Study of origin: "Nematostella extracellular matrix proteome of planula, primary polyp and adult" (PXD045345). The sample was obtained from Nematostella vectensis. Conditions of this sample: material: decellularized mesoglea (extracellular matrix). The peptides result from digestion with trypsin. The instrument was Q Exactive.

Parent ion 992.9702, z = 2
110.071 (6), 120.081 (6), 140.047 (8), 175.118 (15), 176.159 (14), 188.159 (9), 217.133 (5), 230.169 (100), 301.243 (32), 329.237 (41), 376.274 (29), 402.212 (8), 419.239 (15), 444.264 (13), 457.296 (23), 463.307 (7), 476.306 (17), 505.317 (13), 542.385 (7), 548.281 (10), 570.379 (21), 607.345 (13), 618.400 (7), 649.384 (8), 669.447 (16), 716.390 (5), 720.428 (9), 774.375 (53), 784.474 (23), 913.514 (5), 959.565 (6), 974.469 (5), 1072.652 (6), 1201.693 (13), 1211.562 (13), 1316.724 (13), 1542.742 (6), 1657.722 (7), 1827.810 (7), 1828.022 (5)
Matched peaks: 120.081 Imm-F | 175.118 y1 | 230.169 cleaved tag | 301.243 a1 | 329.237 b1 | 402.212 y3-NH3 | 419.239 y3 | 476.306 b2 | 548.281 y4 | 607.345 b3 | 720.428 b4 | 774.375 y6 | 1211.562 b8
Call: (tmt)-VFMLSC(cam)EDPEEPFR
Certainty: 0.99
PTMs: a TMT 6/10/11-plex tag on the N-terminus and carbamidomethylation on C6 | Molecular formula: C85[13C]4H134N19[15N]O27S2 | Share of listed intensity explained: 54% | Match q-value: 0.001 | Protein: Ubiquitin carboxyl-terminal hydrolase 47 C-terminal domain-containing protein (NEMVEDRAFT_v1g223984, A7T8Z5) | Position in protein: 97-110 | Taxon: Nematostella vectensis | Observed mass: 1983.926 Da